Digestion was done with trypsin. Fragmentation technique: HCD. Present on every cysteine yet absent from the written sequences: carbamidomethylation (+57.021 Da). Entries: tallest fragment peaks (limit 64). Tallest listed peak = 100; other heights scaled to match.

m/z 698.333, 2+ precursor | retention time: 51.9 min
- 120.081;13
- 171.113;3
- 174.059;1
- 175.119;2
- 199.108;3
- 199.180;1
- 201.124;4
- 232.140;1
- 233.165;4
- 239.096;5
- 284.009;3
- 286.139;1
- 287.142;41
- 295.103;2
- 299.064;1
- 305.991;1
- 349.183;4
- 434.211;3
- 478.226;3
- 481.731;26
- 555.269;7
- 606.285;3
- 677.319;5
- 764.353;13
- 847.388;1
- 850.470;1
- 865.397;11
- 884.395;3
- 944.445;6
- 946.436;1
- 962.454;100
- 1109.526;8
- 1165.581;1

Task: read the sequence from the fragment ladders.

Precursor at m/z 698.333 and 2+, hence neutral mass 1394.651 Da.

The y ladder begins at 19.018 (water plus a proton) and is read from the C-terminus:
y1 175.119: +156.101 = R
y3 349.183: +174.064 = maybe S + S
y4 478.226: +129.043 = E
y5 606.285: +128.059 = Q
y6 677.319: +71.034 = A
y7 764.353: +87.034 = S
y8 865.397: +101.044 = T
y9 962.454: +97.057 = P
y10 1109.526: +147.072 = F
From the last y ion to the whole peptide (MH+): 286.13 = a gap (residues unknown)

From a start of one proton (1.007), the b ions read from the N-terminal end:
b1 174.059: +173.052 = M with the terminal +42.01
b2 287.142: +113.083 = L/I
b3 434.211: +147.069 = F

Result: [+42.0106]-MLFPTSAQE{174.064}R, incomplete where a mass is shown. I and L are not distinguished.

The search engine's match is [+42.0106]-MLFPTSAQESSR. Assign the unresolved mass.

SS weighs 174.064, for the gap of 174.064.
The peptide's calculated mass is 1394.650 Da.

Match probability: 0.99
Peak identities: 120.08 (F immonium), 171.11 (internal-PT-CO), 174.06 (b1), 175.12 (y1), 199.11 (internal-PT), 286.14 (internal-PTS), 287.14 (b2), 349.18 (y3), 434.21 (b3), 478.23 (y4), 481.73 (y9 2+), 555.27 (y10 2+), 606.29 (y5), 677.32 (y6), 764.35 (y7), 847.39 (y8-H2O), 865.40 (y8), 944.45 (y9-H2O), 962.45 (y9), 1109.53 (y10)